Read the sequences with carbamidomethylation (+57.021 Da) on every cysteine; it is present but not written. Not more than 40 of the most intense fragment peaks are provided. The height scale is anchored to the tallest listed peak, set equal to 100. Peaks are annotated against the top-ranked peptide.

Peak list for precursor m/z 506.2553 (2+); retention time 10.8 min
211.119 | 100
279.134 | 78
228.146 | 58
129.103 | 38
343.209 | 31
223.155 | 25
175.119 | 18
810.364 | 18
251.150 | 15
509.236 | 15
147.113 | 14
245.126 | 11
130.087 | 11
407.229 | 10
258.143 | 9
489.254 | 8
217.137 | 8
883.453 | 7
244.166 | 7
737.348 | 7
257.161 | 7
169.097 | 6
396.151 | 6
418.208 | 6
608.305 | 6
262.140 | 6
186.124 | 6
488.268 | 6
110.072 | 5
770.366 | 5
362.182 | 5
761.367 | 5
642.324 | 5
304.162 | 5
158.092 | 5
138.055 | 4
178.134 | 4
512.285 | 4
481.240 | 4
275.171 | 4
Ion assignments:
- y1, 147.11
- y2, 275.17
- y6, 761.37
- b2, 251.15
- b4, 509.24
- b5, 608.31
- b6, 737.35
- y1-H2O, 129.10
- y1-NH3, 130.09
- y2-H2O, 257.16
- y2-NH3, 258.14
- b3-H2O, 362.18
- a2, 223.16
- a4, 481.24
- Imm-H, 110.07
Possible sequences:
1. HIEEVEQK (90%)
Formula: C43H70N12O16 | Share of listed intensity explained: 29% | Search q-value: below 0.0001 | Residues whose order the peaks leave open: H1-I2

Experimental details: Sample organism: Moorella thermoacetica ATCC 39073. Recorded for this sample: strain: ATCC 39073. The proteins underwent trypsin digestion. Acquired on Orbitrap Fusion Lumos with HCD.